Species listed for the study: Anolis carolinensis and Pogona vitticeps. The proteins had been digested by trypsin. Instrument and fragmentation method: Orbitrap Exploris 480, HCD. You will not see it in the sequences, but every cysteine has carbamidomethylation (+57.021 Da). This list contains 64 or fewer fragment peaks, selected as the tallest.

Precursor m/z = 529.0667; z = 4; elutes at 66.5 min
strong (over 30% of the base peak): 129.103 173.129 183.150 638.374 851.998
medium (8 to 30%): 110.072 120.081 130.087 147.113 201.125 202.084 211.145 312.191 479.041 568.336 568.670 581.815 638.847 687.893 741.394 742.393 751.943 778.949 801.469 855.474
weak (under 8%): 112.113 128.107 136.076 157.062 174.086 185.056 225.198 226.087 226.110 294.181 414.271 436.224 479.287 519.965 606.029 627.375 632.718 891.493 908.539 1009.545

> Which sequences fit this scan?
SIPITVKVLDRPGPPEGPLK - very high, 99%

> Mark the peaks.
{"y1-H2O": 129.103, "y1-NH3": 130.087, "y1": 147.113, "a2": 173.129, "IP-CO internal": 183.150, "b2": 201.125, "IP internal": 211.145, "PIT-H2O internal": 294.181, "PIT internal": 312.191, "y4": 414.271, "y18^4+": 479.041, "y18^4+ M+1": 479.287, "y16^3+": 568.336, "y16^3+ M+1": 568.670, "y11^2+": 581.815, "y17^3+": 606.029, "y18^3+": 638.374, "y13^2+": 687.893, "y14^2+": 751.943, "y15^2+": 801.469, "y16^2+": 851.998, "y9": 891.493, "y17^2+": 908.539}